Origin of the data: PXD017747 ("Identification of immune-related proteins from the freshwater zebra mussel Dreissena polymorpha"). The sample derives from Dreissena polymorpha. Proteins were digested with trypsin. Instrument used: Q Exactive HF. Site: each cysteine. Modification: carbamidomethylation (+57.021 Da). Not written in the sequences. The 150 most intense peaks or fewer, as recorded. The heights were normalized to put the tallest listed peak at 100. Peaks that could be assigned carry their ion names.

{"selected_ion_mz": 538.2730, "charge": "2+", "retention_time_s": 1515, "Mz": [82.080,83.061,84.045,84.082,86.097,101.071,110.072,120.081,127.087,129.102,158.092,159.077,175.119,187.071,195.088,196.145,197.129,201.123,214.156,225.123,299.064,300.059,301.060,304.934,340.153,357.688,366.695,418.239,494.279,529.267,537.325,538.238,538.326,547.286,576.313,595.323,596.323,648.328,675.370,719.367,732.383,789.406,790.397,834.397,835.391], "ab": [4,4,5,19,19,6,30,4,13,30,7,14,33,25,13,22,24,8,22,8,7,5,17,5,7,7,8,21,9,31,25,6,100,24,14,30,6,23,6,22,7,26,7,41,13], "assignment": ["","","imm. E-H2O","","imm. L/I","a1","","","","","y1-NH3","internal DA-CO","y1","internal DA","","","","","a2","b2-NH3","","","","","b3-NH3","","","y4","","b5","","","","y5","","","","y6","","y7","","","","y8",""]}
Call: QLDATESGVR
Confidence in the match: 99%
Chemical formula: C43H74N14O18 | Calculated mass: 1074.5306 Da | Error: +0.8 ppm | Bonds covered: 6 of 9 | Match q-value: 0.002 | Protein match: Chitin-binding type-2 domain-containing protein (DPMN_064731, A0A9D4CE42) | Species: Dreissena polymorpha | Order not shown by the fragments: Q1-L2, S7-V9